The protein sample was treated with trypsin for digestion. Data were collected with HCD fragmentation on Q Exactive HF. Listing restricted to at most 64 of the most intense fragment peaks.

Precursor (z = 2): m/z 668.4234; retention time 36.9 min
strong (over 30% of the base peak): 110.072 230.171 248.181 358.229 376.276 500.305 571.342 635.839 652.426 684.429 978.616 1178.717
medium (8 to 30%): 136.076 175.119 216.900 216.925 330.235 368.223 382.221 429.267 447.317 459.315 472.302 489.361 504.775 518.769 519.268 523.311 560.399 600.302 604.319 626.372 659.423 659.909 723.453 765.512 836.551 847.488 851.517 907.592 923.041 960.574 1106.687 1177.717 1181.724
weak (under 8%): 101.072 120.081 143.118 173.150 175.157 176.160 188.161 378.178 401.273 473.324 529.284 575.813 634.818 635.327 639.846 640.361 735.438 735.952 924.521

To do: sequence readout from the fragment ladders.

Converting the precursor at m/z 668.4234 (2+) to neutral mass gives 1334.832 Da.

y fragments, read from the C-terminus, starting with one water and one proton (19.018):
y1 376.276: +357.258 = K(+229.16)
y2 489.361: +113.085 = L/I
y3 652.426: +163.065 = Y
y4 765.512: +113.086 = L/I
y5 836.551: +71.039 = A
y6 907.592: +71.041 = A
y7 978.616: +71.024 = A
Taking the last y ion from MH+ leaves 357.22 = Q with the terminal +229.16

The b-ion series, read from the N-terminus, with a start of 1.007 (one proton):
b1 358.229: +357.222 = Q with the terminal +229.16
b2 429.267: +71.038 = A
b3 500.305: +71.038 = A
b4 571.342: +71.037 = A
b5 684.429: +113.087 = L/I
b6 847.488: +163.059 = Y
b7 960.574: +113.086 = L/I
Subtract the last b ion from the whole peptide (MH+, less water): 357.25 = K(+229.16)

Matched peptide: (+229.16)-QAAAIYLK(+229.16). Calculated mass: 1334.833 Da. The steps do not tell L from I, so the letters chosen there are not shown by the ladders.

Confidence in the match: 99%
Assignments:
101.072 imm(Q)
136.076 imm(Y)
230.171 tag ion
330.235 a1
358.229 b1
376.276 y1
401.273 a2
429.267 b2
472.302 a3
489.361 y2
500.305 b3
571.342 b4
652.426 y3
659.423 parent-H2O++
659.909 parent-NH3++
684.429 b5
765.512 y4
836.551 y5
847.488 b6
907.592 y6
960.574 b7
978.616 y7